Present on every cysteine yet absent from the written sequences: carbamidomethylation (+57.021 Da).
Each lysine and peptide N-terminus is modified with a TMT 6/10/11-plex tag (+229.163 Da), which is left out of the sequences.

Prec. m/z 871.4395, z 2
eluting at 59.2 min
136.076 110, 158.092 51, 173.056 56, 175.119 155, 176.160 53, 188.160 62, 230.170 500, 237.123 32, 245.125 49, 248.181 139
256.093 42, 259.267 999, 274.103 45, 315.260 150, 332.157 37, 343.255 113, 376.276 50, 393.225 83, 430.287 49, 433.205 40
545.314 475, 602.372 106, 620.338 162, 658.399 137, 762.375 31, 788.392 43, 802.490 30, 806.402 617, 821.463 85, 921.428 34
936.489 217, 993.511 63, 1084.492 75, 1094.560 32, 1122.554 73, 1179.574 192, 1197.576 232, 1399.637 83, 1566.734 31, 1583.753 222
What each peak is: imm. Y (136.076); y1-17 (158.092); int(DG) (173.056); y1 (175.119); tag ion (230.170); y2-17 (245.125); a1 (315.260); y3-17 (332.157); b1 (343.255); b2 (430.287); y4-17 (433.205); b3 (545.314); y6 (620.338); b4 (658.399); y8-18 (788.392); y8 (806.402); b5 (821.463); y9 (921.428); b6 (936.489); b7 (993.511); y10 (1084.492); a8 (1094.560); b8 (1122.554); b9 (1179.574); y11 (1197.576); y13 (1399.637)
Putative peptide: ISDIYDGEGITSSR - 0.90
Modified residues: only the fixed ones; Elemental formula: C71[13C]4H121N18[15N]O28; Precursor mass error: -5.1 ppm; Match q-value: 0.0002; From protein: Phosphopentomutase (drm, P46353); Species: Bacillus subtilis; Measured neutral mass: 1740.864 Da

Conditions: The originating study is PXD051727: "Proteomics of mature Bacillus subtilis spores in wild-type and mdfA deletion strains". Taxon: Bacillus subtilis PY79. Conditions of this sample: strain: PY79; material: mature spores; extract: high pH reversed-phase peptide fraction; fraction: 2. Protease: trypsin. The mass spectrometer used for acquisition was Orbitrap Fusion.